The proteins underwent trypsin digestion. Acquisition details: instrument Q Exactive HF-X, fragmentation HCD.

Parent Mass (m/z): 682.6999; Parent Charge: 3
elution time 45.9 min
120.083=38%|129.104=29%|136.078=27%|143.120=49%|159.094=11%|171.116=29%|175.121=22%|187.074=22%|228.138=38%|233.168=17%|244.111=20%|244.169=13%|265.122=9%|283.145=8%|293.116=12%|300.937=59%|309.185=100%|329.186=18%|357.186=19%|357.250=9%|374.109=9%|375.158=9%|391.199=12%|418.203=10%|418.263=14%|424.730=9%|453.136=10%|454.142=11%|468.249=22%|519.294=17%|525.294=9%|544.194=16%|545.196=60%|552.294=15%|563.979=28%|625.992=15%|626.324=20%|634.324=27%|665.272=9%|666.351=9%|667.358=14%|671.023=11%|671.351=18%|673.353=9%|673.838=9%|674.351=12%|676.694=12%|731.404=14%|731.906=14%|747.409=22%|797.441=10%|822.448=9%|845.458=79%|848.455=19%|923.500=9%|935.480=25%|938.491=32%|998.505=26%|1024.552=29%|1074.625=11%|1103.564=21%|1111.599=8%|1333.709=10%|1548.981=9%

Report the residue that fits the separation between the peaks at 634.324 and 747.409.
Gap of 113.085 observed, consistent with residue mass 113.084 for leucine or isoleucine (L/I).

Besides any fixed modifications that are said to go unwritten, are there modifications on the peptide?
No, there is none to report.

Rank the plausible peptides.
GLGEPMKGIDISTLDKSER - 0.99

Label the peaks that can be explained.
a2	143.12
b2	171.12
y1	175.12
b3	228.14
b7^2	357.19
y3	391.20
y7^2	424.73
y8^2	468.25
y4	519.29
y17^3	625.99
y17^3 iso1	626.32
y5	634.32
y12^2	667.36
p-18^3	676.69
y13^2	731.40
y13^2 iso1	731.91
y6	747.41
y15^2	845.46
y7	848.46
y8	935.48
y17^2	938.49
b10	998.51
b11	1111.60
y12	1333.71